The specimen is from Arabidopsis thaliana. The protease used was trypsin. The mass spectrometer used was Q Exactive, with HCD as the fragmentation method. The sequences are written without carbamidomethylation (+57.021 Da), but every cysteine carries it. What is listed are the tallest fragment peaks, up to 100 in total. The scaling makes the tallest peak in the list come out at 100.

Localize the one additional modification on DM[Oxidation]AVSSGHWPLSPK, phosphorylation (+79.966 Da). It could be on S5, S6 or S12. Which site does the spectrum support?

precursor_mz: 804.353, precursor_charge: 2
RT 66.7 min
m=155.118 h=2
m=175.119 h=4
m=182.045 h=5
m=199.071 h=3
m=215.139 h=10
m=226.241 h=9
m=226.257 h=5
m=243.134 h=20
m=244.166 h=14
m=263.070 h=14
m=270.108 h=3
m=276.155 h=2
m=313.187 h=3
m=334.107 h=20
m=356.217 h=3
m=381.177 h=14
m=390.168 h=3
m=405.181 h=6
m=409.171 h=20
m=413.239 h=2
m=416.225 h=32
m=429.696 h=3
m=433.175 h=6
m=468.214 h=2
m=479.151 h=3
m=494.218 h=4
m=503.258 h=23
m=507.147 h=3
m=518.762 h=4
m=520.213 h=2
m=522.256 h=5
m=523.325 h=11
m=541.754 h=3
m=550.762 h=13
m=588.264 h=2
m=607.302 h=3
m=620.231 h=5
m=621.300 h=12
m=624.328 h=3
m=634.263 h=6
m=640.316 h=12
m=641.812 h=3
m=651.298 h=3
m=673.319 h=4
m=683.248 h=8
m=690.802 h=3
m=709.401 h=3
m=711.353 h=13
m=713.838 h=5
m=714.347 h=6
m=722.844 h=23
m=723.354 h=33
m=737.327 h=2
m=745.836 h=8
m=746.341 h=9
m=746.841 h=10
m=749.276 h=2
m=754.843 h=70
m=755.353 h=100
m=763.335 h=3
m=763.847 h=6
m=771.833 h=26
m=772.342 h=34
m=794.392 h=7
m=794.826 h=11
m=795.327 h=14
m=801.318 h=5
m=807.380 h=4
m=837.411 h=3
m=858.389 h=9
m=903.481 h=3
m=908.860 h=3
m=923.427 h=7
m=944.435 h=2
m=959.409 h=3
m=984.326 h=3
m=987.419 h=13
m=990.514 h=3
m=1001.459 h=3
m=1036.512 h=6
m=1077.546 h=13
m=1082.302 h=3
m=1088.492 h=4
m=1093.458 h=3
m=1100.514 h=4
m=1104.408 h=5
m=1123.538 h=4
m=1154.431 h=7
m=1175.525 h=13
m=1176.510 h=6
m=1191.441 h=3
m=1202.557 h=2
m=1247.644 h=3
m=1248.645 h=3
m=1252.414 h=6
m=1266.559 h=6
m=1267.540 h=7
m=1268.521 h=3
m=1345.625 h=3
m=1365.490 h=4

Site: S12. Peptide: DM[Oxidation]AVSSGHWPLS[Phospho]PK. Judged by y5 at 621.300, b8 at 801.318 and y6 at 807.380, the fit is to S12 and not to S6. The observation of y5 at 621.300, b8 at 801.318 and y9 at 1088.492 is consistent with S12 and inconsistent with S5.

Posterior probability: 99%
Fragment matches: 244.17 (y2), 621.30 (y5), 807.38 (y6), 944.44 (y7), 1001.46 (y8), 1088.49 (y9), 1175.53 (y10), 588.26 (y10(2+)), 1345.63 (y12), 673.32 (y12(2+)), 746.84 (y13(2+)), 263.07 (b2), 334.11 (b3), 433.18 (b4), 801.32 (b8), 313.19 (y3-H3PO4), 523.33 (y5-H3PO4), 709.40 (y6-H3PO4), 903.48 (y8-H3PO4), 990.51 (y9-H3PO4), 1077.55 (y10-H3PO4), 1247.64 (y12-H3PO4), 624.33 (y12-H3PO4(2+)), 199.07 (b2-CH4SO), 270.11 (b3-CH4SO), 1266.56 (b12-H3PO4), 405.18 (a4), 1248.65 (y12-H3PO4 isotope)